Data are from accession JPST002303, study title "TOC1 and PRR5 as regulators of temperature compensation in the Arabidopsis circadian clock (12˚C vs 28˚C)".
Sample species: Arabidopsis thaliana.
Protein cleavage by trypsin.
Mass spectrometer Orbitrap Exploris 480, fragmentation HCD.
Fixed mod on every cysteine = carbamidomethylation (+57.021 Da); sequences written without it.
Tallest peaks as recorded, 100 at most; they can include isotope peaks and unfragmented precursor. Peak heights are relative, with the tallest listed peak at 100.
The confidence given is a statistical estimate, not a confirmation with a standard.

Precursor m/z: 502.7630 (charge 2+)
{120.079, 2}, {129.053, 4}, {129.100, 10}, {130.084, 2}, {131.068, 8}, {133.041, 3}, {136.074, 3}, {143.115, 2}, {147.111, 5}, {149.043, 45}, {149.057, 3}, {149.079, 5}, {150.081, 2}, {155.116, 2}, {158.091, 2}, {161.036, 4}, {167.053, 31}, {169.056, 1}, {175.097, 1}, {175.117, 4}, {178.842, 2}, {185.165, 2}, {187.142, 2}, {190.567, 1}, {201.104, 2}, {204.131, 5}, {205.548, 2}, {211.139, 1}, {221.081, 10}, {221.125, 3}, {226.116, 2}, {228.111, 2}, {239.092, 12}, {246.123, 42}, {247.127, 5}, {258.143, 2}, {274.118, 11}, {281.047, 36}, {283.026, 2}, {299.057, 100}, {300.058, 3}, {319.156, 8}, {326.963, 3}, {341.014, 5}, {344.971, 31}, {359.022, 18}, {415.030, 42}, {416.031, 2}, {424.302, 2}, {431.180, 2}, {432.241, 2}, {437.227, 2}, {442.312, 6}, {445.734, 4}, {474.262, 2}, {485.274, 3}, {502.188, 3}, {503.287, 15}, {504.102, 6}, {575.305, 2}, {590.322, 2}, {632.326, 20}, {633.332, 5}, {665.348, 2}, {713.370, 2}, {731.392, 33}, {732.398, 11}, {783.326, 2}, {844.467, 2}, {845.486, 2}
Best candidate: CIVGTGLER
Match confidence: 99%
Modifications: only the fixed ones; Formula: C41H73N13O14S; Calculated monoisotopic mass: 1003.5121 Da; Bond coverage: 6 of 8; Precursor neutral mass: 1003.511 Da
Fragment matches: a(2) (246.12), y(7) (731.39), y(6) (632.33), y(7)+i (732.40), b(2) (274.12), y(6)+i (633.33), a(2)+i (247.13), y(1) (175.12), a(1) (133.04), y(5) (575.31), y(4) (474.26), y(8) (844.47), internal VGT (258.14), y(1)-17 (158.09)